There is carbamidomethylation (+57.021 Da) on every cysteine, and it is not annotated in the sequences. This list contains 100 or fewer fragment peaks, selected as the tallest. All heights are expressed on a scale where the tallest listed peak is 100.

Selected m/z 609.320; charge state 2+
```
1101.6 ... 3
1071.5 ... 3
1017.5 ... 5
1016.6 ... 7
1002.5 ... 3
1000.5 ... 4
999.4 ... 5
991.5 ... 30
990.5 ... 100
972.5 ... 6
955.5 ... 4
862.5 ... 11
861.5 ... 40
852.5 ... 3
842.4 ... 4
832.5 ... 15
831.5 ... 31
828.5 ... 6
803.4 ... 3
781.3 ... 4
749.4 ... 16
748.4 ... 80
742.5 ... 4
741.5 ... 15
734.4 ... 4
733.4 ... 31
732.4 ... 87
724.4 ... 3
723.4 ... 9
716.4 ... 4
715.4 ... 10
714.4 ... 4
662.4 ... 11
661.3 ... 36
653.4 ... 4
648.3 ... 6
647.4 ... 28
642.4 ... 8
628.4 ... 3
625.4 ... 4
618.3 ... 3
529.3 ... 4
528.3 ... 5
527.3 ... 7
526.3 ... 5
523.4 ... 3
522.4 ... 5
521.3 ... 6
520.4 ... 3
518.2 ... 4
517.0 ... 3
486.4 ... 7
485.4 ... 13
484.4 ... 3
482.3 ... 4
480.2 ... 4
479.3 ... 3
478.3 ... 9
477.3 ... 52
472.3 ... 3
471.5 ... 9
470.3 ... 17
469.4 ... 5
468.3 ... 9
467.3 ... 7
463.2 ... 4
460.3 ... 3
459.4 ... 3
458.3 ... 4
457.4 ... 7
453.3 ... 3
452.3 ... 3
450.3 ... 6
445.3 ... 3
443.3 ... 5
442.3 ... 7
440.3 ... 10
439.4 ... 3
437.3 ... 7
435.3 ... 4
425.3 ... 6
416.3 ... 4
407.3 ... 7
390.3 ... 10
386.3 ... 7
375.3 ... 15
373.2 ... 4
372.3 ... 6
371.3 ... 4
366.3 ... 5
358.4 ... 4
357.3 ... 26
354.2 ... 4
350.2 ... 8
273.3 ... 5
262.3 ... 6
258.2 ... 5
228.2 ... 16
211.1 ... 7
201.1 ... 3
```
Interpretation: VQEITAVSNEK
Est. probability: 99%
Modified residues: none; Theoretical neutral mass: 1216.6299 Da; Intensity explained: 49%; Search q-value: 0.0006; Taxon: Bdellovibrio bacteriovorus; Observed mass: 1216.625 Da
Peak labels: {"y_3": 390.3, "y_4": 477.3, "y_6": 647.4, "y_7": 748.4, "y_8": 861.5, "y_9": 990.5, "b_2": 228.2, "b_3": 357.3, "b_4": 470.3, "b_6": 642.4, "b_7": 741.5, "b_8": 828.5, "b_10": 1071.5, "y_9-H2O": 972.5, "y_10-NH3": 1101.6, "b_2-NH3": 211.1, "b_4-H2O": 452.3, "b_4-NH3": 453.3, "b_6-NH3": 625.4, "b_7-H2O": 723.4, "a_4": 442.3, "b_3 iso1": 358.4, "y_4 iso1": 478.3, "y_6 iso1": 648.3, "b_7 iso1": 742.5, "y_7 iso1": 749.4, "y_8 iso1": 862.5, "y_9 iso1": 991.5}

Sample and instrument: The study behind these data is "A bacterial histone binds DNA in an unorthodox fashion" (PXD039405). Recorded for this sample: organism: Bdellovibrio bacteriovorus; material: cells; extract: sucrose gradient top fraction (soluble cytosolic proteins); method: LTQ Orbitrap Velos, CID, 120 min stepped gradient. Digestion of the proteins employed trypsin. Dissociation method: CID. The fragment scans are low resolution (about ±0.5 m/z).